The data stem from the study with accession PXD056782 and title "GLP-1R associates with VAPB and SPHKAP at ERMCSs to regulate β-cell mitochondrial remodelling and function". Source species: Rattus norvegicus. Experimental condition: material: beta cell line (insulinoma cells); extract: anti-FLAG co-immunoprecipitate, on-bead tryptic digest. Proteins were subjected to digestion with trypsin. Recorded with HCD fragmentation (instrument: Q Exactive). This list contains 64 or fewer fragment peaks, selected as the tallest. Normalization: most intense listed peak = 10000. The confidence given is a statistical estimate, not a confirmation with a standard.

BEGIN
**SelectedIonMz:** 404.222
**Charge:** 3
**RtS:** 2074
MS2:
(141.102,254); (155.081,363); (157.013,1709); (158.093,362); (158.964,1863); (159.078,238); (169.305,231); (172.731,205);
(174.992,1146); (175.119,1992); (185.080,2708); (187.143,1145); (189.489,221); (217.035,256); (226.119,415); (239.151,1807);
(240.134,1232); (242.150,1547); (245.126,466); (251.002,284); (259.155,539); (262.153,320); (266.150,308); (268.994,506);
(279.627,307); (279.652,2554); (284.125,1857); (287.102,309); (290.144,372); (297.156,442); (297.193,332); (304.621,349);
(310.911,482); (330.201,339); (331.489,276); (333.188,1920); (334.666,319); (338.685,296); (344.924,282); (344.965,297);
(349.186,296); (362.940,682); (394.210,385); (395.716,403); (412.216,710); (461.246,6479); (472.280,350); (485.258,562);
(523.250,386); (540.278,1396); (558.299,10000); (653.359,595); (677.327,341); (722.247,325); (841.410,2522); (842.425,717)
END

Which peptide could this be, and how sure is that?
- LQKPADPGAASR (0.99)

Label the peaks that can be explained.
558.299 is y6 | 461.246 is y5 | 279.652 is y6 2+ | 841.410 is y9 | 175.119 is y1 | 333.188 is y3 | 284.125 is internal-PAD | 242.150 is b2 | 412.216 is internal-KPAD | 653.359 is b6 | 485.258 is y10 2+ | 245.126 is y2-NH3 | 297.156 is internal-PGAA | 226.119 is internal-PGA | 155.081 is internal-PG | 158.093 is y1-NH3 | 297.193 is internal-KPA | 262.153 is y2 | 159.078 is internal-AS

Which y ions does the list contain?
y1, y2, y3, y5, y6, y9 and y10.

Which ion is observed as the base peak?
That's y6 at m/z 558.299, in other words the last 6 residues (PGAASR), charge 1+.

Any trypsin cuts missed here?
Missed sites: 0.